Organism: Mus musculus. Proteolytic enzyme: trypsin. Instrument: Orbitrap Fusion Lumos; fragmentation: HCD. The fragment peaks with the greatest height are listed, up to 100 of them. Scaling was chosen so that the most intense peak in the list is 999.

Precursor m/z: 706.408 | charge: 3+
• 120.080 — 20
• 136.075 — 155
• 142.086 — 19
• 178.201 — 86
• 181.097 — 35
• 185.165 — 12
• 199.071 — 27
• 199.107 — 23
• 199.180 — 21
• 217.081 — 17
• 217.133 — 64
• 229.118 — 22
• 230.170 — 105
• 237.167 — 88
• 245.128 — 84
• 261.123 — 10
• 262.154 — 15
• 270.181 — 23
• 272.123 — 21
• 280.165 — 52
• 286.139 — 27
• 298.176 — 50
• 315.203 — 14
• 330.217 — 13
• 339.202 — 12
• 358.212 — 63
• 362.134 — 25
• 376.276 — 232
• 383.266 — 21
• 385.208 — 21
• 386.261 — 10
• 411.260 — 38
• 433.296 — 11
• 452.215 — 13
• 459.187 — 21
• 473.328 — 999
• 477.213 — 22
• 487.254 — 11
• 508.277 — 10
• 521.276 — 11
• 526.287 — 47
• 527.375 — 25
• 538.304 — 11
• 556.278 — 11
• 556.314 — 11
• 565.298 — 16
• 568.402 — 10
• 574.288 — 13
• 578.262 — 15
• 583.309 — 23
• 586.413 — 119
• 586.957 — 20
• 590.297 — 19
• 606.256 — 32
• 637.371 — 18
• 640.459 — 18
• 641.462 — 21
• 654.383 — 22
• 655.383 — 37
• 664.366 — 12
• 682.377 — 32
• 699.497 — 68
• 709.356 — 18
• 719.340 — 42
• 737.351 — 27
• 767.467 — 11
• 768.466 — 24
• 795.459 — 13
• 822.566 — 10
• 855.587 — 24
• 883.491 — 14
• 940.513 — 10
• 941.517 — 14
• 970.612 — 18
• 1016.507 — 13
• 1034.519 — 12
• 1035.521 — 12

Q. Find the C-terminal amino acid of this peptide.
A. Lysine, symbol K.

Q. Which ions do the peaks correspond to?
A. y1 = 376.276, y2 = 473.328, y2++ = 237.167, y3 = 586.413, y4 = 699.497, y6 = 855.587, y7 = 970.612, b2 = 217.081, b6 = 737.351, b9 = 1034.519, y3-H2O = 568.402, b2-H2O = 199.071, b3-H2O = 362.134, b4-H2O = 459.187, b5-H2O = 606.256, b6-H2O = 719.340, b9-H2O = 1016.507, a6 = 709.356, internal-PT-H2O = 181.097, internal-PT = 199.107, internal-PF-CO = 217.133, internal-ID = 229.118, internal-PF = 245.128, internal-YP = 261.123, internal-GVL = 270.181, internal-DGV = 272.123, internal-PTV-H2O = 280.165, internal-IDG = 286.139, internal-PTV = 298.176, internal-PFL = 358.212, internal-GVLL = 383.266, internal-VIDG = 385.208, internal-LPTV = 411.260, internal-YPFL = 521.276, internal-PTVID = 526.287, internal-PFLPT = 556.314, internal-PTVIDG = 583.309, internal-PFLPTV = 655.383, immonium F = 120.080, immonium Y = 136.075, tag ion = 230.170, b9 isotope = 1035.521

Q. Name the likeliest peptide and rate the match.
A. ESYPFLPTVIDGVLLPK[TMT6plex] - firm

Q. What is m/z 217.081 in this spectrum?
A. You are looking at b2 at m/z 217.081, which corresponds to the first 2 residues (ES), charge 1+.

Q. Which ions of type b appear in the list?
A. b2, b6 and b9.

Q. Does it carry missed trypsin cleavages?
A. No, none.